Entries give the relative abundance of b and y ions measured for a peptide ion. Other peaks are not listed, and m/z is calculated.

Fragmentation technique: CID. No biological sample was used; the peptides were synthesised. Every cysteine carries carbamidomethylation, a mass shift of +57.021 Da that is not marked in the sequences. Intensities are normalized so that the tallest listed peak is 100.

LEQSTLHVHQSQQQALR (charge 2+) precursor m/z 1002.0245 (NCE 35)
359.2401 : 1 (y3)
371.1925 : 1 (b3)
487.2987 : 3 (y4)
523.2749 : 2 (b9++)
548.2863 : 2 (y9++)
559.2722 : 1 (b5)
597.8206 : 1 (y10++)
615.3573 : 4 (y5)
666.3500 : 6 (y11++)
672.3563 : 3 (b6)
722.8920 : 7 (y12++)
743.4158 : 6 (y6)
773.4158 : 7 (y13++)
809.4152 : 23 (b7)
816.9319 : 5 (y14++)
830.4479 : 27 (y7)
858.4266 : 4 (b15++)
880.9612 : 12 (y15++)
908.4836 : 35 (b8)
914.9686 : 2 (b16++)
945.4825 : 3 (y16++)
958.5065 : 29 (y8)
1045.5425 : 13 (b9)
1095.5654 : 100 (y9)
1173.6011 : 12 (b10)
1194.6338 : 39 (y10)
1260.6332 : 2 (b11)
1331.6927 : 42 (y11)
1388.6917 : 3 (b12)
1444.7767 : 7 (y12)
1516.7502 : 3 (b13)
1545.8245 : 1 (y13)
1632.8564 : 1 (y14)
1644.8088 : 2 (b14)
1715.8459 : 1 (b15)
1828.9301 : 5 (b16)

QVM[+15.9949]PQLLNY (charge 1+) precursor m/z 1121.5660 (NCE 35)
375.1697 : 2 (b3)
472.2224 : 3 (b4)
522.2922 : 3 (y4)
600.2810 : 4 (b5)
650.3508 : 2 (y5)
713.3651 : 21 (b6)
747.4036 : 100 (y6)
826.4492 : 51 (b7)
894.4390 : 32 (y7)
940.4921 : 44 (b8)
993.5074 : 2 (y8)

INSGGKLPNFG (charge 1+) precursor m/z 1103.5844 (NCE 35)
429.2092 : 2 (b5)
434.2034 : 3 (y4)
547.2875 : 4 (y5)
557.3042 : 20 (b6)
670.3882 : 100 (b7)
675.3824 : 2 (y6)
732.4039 : 2 (y7)
767.4410 : 3 (b8)
789.4254 : 4 (y8)
876.4574 : 11 (y9)
881.4839 : 11 (b9)
990.5003 : 3 (y10)
1028.5524 : 44 (b10)